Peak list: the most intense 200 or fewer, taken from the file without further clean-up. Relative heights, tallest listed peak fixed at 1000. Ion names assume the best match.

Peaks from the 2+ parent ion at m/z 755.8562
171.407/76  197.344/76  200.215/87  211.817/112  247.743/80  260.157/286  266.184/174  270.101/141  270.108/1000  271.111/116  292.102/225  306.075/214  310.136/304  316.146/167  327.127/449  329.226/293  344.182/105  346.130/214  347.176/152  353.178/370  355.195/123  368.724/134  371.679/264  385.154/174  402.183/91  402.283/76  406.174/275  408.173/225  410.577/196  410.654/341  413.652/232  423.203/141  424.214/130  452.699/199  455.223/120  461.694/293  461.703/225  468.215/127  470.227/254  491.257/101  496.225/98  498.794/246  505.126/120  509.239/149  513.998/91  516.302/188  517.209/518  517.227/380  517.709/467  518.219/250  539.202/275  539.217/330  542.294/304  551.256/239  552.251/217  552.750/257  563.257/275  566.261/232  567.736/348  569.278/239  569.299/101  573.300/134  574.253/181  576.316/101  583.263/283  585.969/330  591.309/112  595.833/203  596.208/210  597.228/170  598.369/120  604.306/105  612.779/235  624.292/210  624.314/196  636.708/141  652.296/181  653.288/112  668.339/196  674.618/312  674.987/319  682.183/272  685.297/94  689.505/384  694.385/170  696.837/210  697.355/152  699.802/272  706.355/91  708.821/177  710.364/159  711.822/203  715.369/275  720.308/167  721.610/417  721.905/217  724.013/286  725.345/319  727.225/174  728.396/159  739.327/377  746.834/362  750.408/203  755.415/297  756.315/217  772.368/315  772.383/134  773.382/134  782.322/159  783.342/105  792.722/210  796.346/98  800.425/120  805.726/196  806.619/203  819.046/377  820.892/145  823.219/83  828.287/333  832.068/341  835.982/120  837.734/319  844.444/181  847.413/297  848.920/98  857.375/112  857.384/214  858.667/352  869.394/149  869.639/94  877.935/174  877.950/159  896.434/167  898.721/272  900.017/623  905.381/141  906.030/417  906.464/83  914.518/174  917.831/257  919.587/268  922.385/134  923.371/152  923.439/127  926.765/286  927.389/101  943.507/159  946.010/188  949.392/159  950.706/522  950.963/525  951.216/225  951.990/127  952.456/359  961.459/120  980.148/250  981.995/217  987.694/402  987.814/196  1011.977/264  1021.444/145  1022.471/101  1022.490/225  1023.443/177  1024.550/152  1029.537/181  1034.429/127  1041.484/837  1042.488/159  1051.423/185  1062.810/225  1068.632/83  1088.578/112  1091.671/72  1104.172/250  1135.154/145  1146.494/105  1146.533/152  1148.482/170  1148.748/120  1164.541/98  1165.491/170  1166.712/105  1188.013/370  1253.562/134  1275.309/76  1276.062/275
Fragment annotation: 260.157 -> y2; 715.369 -> y6; 772.383 -> y7; 1041.484 -> y10; 355.195 -> b4; 470.227 -> b5; 624.292 -> b7; 739.327 -> b8; 796.346 -> b9; 1021.444 -> b11; 697.355 -> y6-H2O; 869.394 -> y8-H2O; 927.389 -> y9-NH3; 773.382 -> y7 iso1; 1042.488 -> y10 iso1
Best match: SLPGDPGDGPQTELQ - fairly confident
Chemical formula: C63H99N17O26
Monoisotopic mass: 1509.6947 Da
Precursor error: +2.1 ppm
From protein: Ataxin-7-like protein 3B (Atxn7l3b, Q3UD01)
Taxon: Mus musculus
Precursor neutral mass: 1509.698 Da

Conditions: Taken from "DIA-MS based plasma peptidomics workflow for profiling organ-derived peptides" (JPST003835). Sampled organism(s): Mus musculus. Conditions of this sample: material: kidney; extract: endogenous peptide extract. Protease treatment was omitted before the peptides were measured. Which instrument? timsTOF HT.